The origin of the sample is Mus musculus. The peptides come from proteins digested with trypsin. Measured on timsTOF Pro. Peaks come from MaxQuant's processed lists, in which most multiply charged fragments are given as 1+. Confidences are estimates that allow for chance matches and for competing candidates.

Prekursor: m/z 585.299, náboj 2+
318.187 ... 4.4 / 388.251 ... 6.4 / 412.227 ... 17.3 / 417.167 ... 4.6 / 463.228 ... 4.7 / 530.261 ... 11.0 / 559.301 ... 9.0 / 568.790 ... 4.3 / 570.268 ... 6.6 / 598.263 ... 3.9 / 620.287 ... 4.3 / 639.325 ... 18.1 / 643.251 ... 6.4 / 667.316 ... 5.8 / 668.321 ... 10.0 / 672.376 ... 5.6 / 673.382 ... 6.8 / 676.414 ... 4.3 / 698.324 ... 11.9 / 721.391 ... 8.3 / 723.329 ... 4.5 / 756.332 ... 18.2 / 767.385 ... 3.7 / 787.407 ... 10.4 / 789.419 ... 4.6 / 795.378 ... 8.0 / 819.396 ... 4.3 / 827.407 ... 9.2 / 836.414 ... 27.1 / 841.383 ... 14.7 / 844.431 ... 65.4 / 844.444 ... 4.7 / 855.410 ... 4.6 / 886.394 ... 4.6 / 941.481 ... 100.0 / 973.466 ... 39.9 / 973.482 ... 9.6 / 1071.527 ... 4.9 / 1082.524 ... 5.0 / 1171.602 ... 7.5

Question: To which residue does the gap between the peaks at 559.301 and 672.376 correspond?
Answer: It works out to 113.075, which fits leucine or isoleucine (L/I) (residue mass 113.084).

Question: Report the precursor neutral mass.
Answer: 1168.583 Da, i.e. (m/z − 1.00728) × 2.

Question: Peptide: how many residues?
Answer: Residues: 10.

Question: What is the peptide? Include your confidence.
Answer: DIPGDIFHQK 99%

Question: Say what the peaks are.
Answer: 412.227 y3, 559.301 y4, 672.376 y5, 787.407 y6, 844.431 y7, 941.481 y8, 827.407 y7-NH3, 530.261 internal-PGDIF, 667.316 internal-PGDIFH

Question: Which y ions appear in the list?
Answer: y3, y4, y5, y6, y7 and y8.

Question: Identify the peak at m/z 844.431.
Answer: The peak at m/z 844.431 is assigned to y7, which represents the last 7 residues (GDIFHQK), charge 1+.

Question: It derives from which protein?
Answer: Glucose-6-phosphate 1-dehydrogenase 2 (G6pd2, P97324), residues 375 to 384.